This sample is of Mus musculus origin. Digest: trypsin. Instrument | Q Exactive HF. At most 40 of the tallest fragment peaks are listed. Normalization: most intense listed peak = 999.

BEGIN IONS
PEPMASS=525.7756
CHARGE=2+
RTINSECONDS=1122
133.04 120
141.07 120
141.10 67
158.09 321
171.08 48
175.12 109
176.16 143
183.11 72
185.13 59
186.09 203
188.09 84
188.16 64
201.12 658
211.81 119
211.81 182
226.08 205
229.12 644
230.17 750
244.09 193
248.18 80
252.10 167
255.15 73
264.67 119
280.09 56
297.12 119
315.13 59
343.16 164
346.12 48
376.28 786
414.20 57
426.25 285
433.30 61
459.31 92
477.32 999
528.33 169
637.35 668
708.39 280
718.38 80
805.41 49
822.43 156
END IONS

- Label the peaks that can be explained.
  Imm-C(cam) = 133.04 | internal-NA-CO = 158.09 | internal-NA = 186.09 | a2 = 201.12 | internal-EN-H2O = 226.08 | b2 = 229.12 | tag ion = 230.17 | internal-EN = 244.09 | internal-ENA-H2O = 297.12 | internal-ENA = 315.13 | b3 = 343.16 | internal-NAC(cam) = 346.12 | y1 = 376.28 | b4 = 414.20 | y2-H2O = 459.31 | y2 = 477.32 | y3 = 637.35 | y4 = 708.39 | y5-NH3 = 805.41 | y5 = 822.43

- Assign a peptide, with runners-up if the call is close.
  VENAC(cam)TK(tmt)
Match probability: 0.98
Next best: none in contention

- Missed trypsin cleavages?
  There are none.

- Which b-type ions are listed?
  b2, b3 and b4.

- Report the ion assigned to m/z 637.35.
  The peak at m/z 637.35 is assigned to y3, which represents the last 3 residues (CTK), charge 1+.

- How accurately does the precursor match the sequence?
  Error -1.1 ppm vs. calculated m/z 525.7762.